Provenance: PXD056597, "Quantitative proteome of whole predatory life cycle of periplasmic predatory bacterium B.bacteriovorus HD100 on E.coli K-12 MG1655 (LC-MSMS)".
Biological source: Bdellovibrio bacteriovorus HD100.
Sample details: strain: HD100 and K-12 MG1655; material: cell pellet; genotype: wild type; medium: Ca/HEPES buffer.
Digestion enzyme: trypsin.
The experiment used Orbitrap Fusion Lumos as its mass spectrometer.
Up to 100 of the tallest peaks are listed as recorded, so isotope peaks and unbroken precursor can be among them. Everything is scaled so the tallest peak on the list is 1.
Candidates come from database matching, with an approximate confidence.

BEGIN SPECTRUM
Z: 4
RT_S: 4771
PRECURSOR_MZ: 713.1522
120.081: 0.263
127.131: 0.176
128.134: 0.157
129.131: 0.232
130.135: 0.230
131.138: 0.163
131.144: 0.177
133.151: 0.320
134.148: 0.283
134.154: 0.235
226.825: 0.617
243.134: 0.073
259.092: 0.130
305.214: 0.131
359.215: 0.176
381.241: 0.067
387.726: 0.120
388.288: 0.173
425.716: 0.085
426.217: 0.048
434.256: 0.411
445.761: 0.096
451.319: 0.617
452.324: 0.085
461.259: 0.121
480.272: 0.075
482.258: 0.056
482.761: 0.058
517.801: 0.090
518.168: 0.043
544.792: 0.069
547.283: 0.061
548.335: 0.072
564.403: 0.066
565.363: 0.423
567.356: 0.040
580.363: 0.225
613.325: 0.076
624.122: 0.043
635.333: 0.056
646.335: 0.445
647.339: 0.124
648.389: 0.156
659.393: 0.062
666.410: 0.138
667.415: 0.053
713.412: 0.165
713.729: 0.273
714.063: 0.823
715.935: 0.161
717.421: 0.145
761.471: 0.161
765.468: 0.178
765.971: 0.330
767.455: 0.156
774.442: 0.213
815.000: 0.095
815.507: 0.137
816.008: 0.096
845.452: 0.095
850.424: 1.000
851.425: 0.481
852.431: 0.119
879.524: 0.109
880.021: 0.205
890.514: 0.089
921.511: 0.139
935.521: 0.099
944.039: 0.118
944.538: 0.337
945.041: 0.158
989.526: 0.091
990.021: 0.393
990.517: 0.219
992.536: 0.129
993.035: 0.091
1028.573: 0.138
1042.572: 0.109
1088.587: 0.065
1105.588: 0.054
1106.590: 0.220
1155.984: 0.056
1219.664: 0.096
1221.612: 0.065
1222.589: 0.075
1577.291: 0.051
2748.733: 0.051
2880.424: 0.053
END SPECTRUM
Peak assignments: 120.081 Imm-F, 127.131 reporter ion, 128.134 reporter ion, 129.131 reporter ion, 130.135 reporter ion, 131.138 reporter ion, 131.144 reporter ion, 133.151 reporter ion, 134.148 reporter ion, 134.154 reporter ion, 243.134 int IE, 259.092 int EE, 305.214 cleaved tag, 434.256 b1, 451.319 y1, 452.324 y1 isotope, 548.335 y2-17, 565.363 y2, 646.335 b3, 647.339 b3 isotope, 659.393 y9^2, 666.410 y3, 667.415 y3 isotope, 715.935 y10^2, 765.468 y11^2, 765.971 y11^2 isotope, 767.455 y4, 815.000 y12^2, 815.507 y12^2 isotope, 816.008 y12^2 2nd isotope, 850.424 b5, 851.425 b5 isotope, 852.431 b5 2nd isotope, 879.524 y13^2, 880.021 y13^2 isotope, 944.039 y14^2, 992.536 b15^2, 993.035 b15^2 isotope
Proposed sequence: [TMTpro]-EPDFGIEEVVIRPTPVTTNK[TMTpro], 0.99
Mods: a TMTpro tag on the N-terminus and a TMTpro tag on K20 | Molecular formula: C116[13C]14H211N27[15N]4O39 | Theoretical neutral mass: 2848.5832 Da | Share of listed intensity explained: 54% | Bond coverage: 14 of 19 | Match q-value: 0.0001 | From protein: Uncharacterized protein (Bd2490, Q6MKB5) | Residues: 166-185 | Taxon: Bdellovibrio bacteriovorus
Another precursor seems to contribute: [TMTpro]-ETLLESELFGHEK[TMTpro], charge 3, m/z 714.06; its peaks: 580.363 y2, 648.389 b3, 717.421 y3, 761.471 b4, 774.442 y4, 890.514 b5, 921.511 y5, 1106.590 b7, 1219.664 b8